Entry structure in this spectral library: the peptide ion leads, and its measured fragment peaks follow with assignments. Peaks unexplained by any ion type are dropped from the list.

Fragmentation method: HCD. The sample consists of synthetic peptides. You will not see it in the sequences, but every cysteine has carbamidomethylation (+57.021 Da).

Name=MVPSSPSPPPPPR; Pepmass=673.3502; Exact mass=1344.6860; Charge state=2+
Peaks
104.05/48 [imm(M)]
157.10/139 [internal PS-CO]
167.08/227 [internal PS-H2O]
175.12/59 [y1]
185.09/296 [internal PS]
195.11/44 [internal PP]
203.12/441 [a2]
231.12/47 [b2]
254.11/590 [internal PSS-H2O]
272.12/213 [internal PSS]
272.17/24 [y2]
330.70/937 [y6 2+]
352.20/51 [y3-NH3]
369.18/37 [internal PSSP]
369.22/116 [y3]
374.21/45 [y7 2+]
422.74/82 [y8 2+]
449.25/57 [y4-NH3]
456.21/84 [internal PSSPS]
457.25/76 [y9-H2O 2+]
466.28/279 [y4]
546.30/47 [y5-NH3]
558.30/100 [y11 2+]
563.33/501 [y5]
643.36/71 [y6-NH3]
660.38/782 [y6]
747.42/222 [y7]
826.46/30 [y8-H2O]
844.47/999 [y8]
931.50/216 [y9]
1018.53/259 [y10]
1115.59/541 [y11]
//
Conf.: 0.99

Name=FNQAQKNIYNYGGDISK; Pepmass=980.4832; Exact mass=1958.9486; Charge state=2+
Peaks
101.07/237 [imm(Q)]
120.08/300 [imm(F)]
129.10/497 [y1-H2O]
130.09/170 [y1-NH3]
136.08/209 [imm(Y)]
147.11/385 [y1]
200.10/143 [internal QA]
216.13/177 [y2-H2O]
228.14/152 [internal NI]
234.14/999 [y2]
243.11/324 [internal NQ]
262.12/498 [b2]
278.11/157 [internal YN]
314.14/153 [internal NQA]
328.16/179 [internal QAQ]
347.23/312 [y3]
373.15/178 [b3-NH3]
390.18/595 [b3]
391.19/150 [internal NIY]
393.14/290 [internal YGGD]
441.18/132 [internal YNY]
444.19/252 [b4-NH3]
461.22/548 [b4]
519.28/222 [y5]
576.30/652 [y6]
739.36/474 [y7]
813.39/212 [b7-H2O]
831.41/304 [b7]
836.39/290 [y8-NH3]
853.40/462 [y8]
971.48/229 [precursor-H2O 2+]
1016.47/874 [y9]
1129.55/275 [y10]
1243.59/487 [y11]
1371.68/600 [y12]
1482.71/187 [y13-NH3]
1499.74/175 [y13]
1613.72/184 [b14]
//
Conf.: 0.99

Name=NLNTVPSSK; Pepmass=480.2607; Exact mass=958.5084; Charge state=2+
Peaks
185.09/20 [internal PS]
200.14/999 [a2]
211.11/22 [b2-NH3]
216.10/18 [internal NT]
228.13/471 [b2]
234.14/20 [y2]
297.16/17 [internal NTV-H2O]
315.17/15 [internal NTV]
321.18/25 [y3]
325.15/18 [b3-NH3]
342.18/50 [b3]
357.69/26 [y7-H2O 2+]
400.22/42 [y4-H2O]
414.24/55 [y8-H2O 2+]
414.73/37 [y8-NH3 2+]
418.23/637 [y4]
423.24/49 [y8 2+]
425.21/38 [b4-H2O]
426.20/23 [b4-NH3]
443.23/47 [b4]
471.26/106 [precursor-H2O 2+]
471.75/138 [precursor-NH3 2+]
517.30/118 [y5]
524.28/55 [b5-H2O]
525.26/15 [b5-NH3]
542.29/20 [b5]
618.35/255 [y6]
714.38/81 [y7-H2O]
715.36/124 [y7-NH3]
732.39/998 [y7]
845.47/21 [y8]
//
Conf.: 0.99